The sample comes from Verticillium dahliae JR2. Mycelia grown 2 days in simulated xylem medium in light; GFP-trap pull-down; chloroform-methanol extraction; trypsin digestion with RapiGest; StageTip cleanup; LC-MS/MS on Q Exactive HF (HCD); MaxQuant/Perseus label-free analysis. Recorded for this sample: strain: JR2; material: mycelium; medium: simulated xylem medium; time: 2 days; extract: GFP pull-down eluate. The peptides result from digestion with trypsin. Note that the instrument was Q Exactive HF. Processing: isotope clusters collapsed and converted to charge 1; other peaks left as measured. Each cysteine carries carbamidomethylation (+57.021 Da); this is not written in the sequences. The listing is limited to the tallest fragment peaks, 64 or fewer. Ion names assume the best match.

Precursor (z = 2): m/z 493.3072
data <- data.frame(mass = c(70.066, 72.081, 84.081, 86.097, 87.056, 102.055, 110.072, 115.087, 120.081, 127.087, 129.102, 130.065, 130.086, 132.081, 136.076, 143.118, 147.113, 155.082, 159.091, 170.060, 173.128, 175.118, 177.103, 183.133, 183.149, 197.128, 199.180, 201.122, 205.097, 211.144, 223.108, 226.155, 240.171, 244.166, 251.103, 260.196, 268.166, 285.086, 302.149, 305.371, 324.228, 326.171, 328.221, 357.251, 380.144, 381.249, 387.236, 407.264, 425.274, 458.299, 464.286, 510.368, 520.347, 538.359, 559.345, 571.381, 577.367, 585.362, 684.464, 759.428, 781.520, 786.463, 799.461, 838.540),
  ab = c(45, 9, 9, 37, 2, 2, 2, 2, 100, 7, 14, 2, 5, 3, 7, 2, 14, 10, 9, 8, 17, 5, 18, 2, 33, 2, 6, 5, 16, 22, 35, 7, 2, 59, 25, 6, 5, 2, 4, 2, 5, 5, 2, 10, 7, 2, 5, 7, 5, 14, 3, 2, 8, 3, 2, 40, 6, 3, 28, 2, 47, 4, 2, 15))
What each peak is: 147.113 = y1 +K, 244.166 = y2 +P, 357.251 = y3 +L, 458.299 = y4 +T, 571.381 = y5 +L, 684.464 = y6 +L, 781.520 = y7 +P, 838.540 = y8 +G, 205.097 = b2 +FG, 302.149 = b3 +P, 129.102 = y1-H2O, 130.086 = y1-NH3, 226.155 = y2-H2O, 177.103 = a2, 127.087 = int GP-CO, 155.082 = int GP, 183.149 = int PL-CO, 211.144 = int PL, 268.166 = int GPL, 324.228 = int PLL, 328.221 = int LLT, 381.249 = int GPLL, 425.274 = int PLLT, 538.359 = int PLLTL, 70.066 = imm P, 84.081 = imm K-NH3, 86.097 = imm L/I, 120.081 = imm F
Assignment: FGPLLTLPK
Posterior probability: 99%
Modifications: none
Elemental formula: C49H80N10O11
Monoisotopic mass: 984.6008 Da
Error: -1.0 ppm
Explained intensity: 73%
Stretches of unproven order: none